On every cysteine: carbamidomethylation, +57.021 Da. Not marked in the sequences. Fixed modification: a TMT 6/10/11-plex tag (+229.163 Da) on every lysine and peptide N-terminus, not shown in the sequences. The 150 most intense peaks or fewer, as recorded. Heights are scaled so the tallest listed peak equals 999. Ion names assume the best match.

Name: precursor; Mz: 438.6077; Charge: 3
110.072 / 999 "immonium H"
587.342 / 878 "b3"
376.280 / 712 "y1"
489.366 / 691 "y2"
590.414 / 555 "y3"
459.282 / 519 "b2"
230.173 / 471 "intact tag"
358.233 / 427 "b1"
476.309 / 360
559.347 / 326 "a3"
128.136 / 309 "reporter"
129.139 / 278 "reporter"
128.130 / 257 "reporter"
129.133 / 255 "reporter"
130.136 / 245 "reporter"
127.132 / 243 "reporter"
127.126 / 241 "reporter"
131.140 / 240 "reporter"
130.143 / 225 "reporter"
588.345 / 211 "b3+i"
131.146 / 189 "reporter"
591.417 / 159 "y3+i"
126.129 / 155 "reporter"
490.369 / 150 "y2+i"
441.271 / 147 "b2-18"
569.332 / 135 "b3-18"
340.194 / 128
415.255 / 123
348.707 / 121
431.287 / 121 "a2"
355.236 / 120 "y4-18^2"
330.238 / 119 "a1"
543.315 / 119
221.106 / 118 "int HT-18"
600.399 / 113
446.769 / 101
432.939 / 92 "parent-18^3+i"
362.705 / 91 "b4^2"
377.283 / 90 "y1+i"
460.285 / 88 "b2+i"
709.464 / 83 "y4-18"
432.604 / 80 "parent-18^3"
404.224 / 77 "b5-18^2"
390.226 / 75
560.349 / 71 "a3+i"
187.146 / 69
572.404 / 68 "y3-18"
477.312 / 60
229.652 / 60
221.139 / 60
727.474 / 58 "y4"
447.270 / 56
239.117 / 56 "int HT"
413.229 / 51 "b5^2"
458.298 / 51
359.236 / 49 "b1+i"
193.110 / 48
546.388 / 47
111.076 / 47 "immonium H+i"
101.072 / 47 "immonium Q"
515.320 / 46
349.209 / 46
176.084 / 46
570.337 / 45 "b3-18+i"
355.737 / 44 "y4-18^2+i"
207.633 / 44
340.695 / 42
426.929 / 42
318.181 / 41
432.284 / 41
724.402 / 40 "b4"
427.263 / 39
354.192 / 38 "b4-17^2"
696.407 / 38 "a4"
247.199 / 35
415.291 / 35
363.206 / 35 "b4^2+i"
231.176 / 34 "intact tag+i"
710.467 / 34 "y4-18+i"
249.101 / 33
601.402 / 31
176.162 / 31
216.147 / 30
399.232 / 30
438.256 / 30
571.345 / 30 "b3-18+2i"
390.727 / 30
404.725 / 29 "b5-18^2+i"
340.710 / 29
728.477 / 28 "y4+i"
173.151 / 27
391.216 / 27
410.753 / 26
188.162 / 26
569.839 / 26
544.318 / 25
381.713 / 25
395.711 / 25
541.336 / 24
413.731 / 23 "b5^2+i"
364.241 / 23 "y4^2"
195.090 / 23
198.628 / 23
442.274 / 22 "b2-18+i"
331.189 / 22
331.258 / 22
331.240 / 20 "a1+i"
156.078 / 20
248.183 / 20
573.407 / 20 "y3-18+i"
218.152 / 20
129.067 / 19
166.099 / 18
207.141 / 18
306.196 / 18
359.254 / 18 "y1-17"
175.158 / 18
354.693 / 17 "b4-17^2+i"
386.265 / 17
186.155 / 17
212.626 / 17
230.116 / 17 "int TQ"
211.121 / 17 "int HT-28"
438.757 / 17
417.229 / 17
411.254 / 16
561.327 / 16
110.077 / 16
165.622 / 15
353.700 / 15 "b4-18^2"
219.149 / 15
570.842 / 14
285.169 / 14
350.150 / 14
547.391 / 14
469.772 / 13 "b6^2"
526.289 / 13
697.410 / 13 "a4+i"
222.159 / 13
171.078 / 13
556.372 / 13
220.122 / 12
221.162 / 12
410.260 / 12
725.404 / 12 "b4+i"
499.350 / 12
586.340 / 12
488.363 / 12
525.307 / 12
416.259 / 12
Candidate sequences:
- QTQHTLK: 99%
Mods: only the fixed ones; Intensity explained: 78%; Organism: Desulfitobacterium hafniense

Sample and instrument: This one is from Desulfitobacterium hafniense DCB-2. Experimental condition: strain: DCB-2; material: cells; extract: OFF-Gel peptide fraction; fraction: 12. For digestion, trypsin was used. Instrument: Orbitrap Fusion Lumos, HCD.